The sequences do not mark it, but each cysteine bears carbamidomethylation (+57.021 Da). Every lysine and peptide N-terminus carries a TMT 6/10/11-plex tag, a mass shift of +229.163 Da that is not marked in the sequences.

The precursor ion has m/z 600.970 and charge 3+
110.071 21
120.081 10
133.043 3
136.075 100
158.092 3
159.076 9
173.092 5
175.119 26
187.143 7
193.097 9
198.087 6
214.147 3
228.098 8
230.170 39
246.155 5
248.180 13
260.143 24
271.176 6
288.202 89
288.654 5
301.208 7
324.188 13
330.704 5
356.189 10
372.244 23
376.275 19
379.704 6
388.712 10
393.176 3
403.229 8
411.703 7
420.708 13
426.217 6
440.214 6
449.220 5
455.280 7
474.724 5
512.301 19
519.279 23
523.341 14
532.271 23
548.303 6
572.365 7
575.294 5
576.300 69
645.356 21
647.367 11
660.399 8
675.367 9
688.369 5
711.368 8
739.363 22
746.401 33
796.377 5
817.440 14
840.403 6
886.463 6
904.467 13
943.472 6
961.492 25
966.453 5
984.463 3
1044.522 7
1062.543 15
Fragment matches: imm Y at 136.075; y1-NH3 at 158.092; int. TG at 159.076; int. AT at 173.092; y1 at 175.119; cleaved tag at 230.170; y2-NH3 at 271.176; y2 at 288.202; b1 at 301.208; b2 at 372.244; y3 at 403.229; b3-CH4SO at 455.280; b4-CH4SO at 512.301; b3 at 519.279; y4 at 532.271; a4 at 548.303; b4 at 576.300; y5 at 645.356; b5-CH4SO at 675.367; a5 at 711.368; b5 at 739.363; y6 at 746.401; y7 at 817.440; b6 at 840.403; y8-H2O at 886.463; y8 at 904.467; y9 at 961.492; b8-H2O at 966.453; b8 at 984.463; y10-H2O at 1044.522; y10 at 1062.543
Candidate: AAM(+15.99)GYTGSATIEDLR
Confidence: 99%
Share of listed intensity explained: 70%; Protein: Inosine-5'-monophosphate dehydrogenase (guaB, A0A222EUA6); Protein's organism: Qipengyuania flava; Neutral mass: 1799.888 Da; Residues whose order the peaks leave open: none

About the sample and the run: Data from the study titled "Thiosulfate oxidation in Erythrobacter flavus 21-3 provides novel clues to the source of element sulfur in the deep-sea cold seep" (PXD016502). Origin (species): Qipengyuania flava. The study asks how the cold-seep bacterium Erythrobacter flavus 21-3, which lacks the Sox complex, oxidises thiosulfate and makes zero-valent sulfur. TMT proteomics compared cells grown in 2216E medium with or without 40 mM thiosulfate, harvested at 18 h and 36 h, in three biological replicates. Candidate genes were then tested with knockout mutants. Cells lysed in 8 M urea with sonication, reduced, alkylated and digested with trypsin; TMT labelled; high-pH reversed-phase fractionation into 18 fractions; nanoLC-MS/MS on a Q Exactive Plus with an EASY-nLC 1000. Sample details: strain: 21-3; genome: CP032228; material: cells; genotype: wild type; medium: 2216E marine broth in artificial seawater. The digestion used trypsin. Instrument and fragmentation method: Q Exactive Plus, HCD.